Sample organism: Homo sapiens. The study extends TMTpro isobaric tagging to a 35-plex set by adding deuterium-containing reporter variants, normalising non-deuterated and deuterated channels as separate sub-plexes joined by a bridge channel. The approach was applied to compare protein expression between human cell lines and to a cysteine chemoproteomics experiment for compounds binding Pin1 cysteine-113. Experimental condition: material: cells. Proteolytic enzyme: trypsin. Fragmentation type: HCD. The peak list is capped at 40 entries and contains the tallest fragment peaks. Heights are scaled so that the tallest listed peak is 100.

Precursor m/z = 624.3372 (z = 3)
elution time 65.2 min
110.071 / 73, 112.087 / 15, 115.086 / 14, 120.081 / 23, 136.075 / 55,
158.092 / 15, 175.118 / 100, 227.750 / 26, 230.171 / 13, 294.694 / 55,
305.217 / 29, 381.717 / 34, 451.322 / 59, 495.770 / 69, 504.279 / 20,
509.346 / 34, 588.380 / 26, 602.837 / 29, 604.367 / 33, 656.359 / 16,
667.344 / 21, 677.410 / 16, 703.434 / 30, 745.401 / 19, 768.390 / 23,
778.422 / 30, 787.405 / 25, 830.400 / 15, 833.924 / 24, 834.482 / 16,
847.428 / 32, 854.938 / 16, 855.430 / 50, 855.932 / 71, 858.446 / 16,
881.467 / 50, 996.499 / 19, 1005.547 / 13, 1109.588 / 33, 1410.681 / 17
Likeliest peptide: [+304.2071]-RWDLDLTYVTER (0.99)
Modifications: a TMTpro tag on the N-terminus | Molecular formula: C78[13C]7H132N20[15N]2O25 | Monoisotopic mass: 1869.9910 Da | Intensity explained: 43% | Backbone bonds with an ion: 8 of 11 | Protein: Tensin-2 (TNS2, Q63HR2) | Location: 128-139 | Organism: Homo sapiens | Observed mass: 1869.990 Da | Order taken from the database: W2-D3, V9-E11
Annotation: {"175.118": "y1 +R", "504.279": "y4 +VTE", "667.344": "y5 +Y", "768.390": "y6 +T", "881.467": "y7 +L", "996.499": "y8 +D", "1109.588": "y9 +L", "1410.681": "y11 +WD", "381.717": "b3(2+) +[+304.2071]-RWD", "495.770": "b5(2+) +LD", "602.837": "b7(2+) +LT", "158.092": "y1-17", "745.401": "b3-17", "112.087": "imm R-17", "136.075": "imm Y", "305.217": "intact tag"}